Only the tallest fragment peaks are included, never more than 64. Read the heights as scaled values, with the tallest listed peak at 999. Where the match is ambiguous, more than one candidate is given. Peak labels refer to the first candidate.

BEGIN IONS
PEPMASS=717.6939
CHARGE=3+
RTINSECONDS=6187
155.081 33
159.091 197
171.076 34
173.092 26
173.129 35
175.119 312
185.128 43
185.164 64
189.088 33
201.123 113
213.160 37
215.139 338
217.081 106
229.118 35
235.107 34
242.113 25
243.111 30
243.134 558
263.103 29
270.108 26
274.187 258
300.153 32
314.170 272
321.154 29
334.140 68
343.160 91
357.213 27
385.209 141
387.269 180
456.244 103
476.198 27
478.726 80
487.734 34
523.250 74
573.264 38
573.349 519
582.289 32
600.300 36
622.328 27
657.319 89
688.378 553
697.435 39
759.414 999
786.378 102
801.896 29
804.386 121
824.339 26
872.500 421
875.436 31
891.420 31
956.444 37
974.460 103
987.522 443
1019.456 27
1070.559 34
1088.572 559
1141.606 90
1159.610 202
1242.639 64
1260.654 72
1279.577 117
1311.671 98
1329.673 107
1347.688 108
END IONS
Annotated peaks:
int. TA-H2O: 155.081
imm. W: 159.091
int. ST-H2O: 171.076
int. TA: 173.092
y1: 175.119
int. LA: 185.128
int. LV-CO: 185.164
int. ST: 189.088
int. DL-CO: 201.123
int. LV: 213.160
a2: 215.139
int. TD: 217.081
int. DL: 229.118
int. FS: 235.107
b2: 243.134
y2: 274.187
int. DLA: 300.153
b3: 314.170
int. EAAA: 343.160
a4: 357.213
b4: 385.209
y3: 387.269
b5: 456.244
y4: 573.349
b7-H2O: 582.289
b7: 600.300
b8: 657.319
y5: 688.378
y6: 759.414
b9-H2O: 786.378
b9: 804.386
y7: 872.500
b10: 891.420
b11-H2O: 974.460
y8: 987.522
y9-H2O: 1070.559
y9: 1088.572
y10-H2O: 1141.606
y10: 1159.610
y11-H2O: 1242.639
y11: 1260.654
b14: 1279.577
y12-H2O: 1329.673
y12: 1347.688
Putative peptide: LEAAAGSGFSTATDLADWLVR
Estimated confidence: 99%
Mods: none
Monoisotopic mass: 2150.0644 Da
Matched intensity: 91%
Order not fixed by the main ion series: L1-E2, G6-S7

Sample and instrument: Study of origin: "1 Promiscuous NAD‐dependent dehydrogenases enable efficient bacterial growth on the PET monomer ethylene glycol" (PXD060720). The sample was sourced from Paracoccus denitrificans SD1. Sample conditions: material: cells. Proteolysis: trypsin. Instrument used: Orbitrap Exploris 480. Fragmentation used: HCD.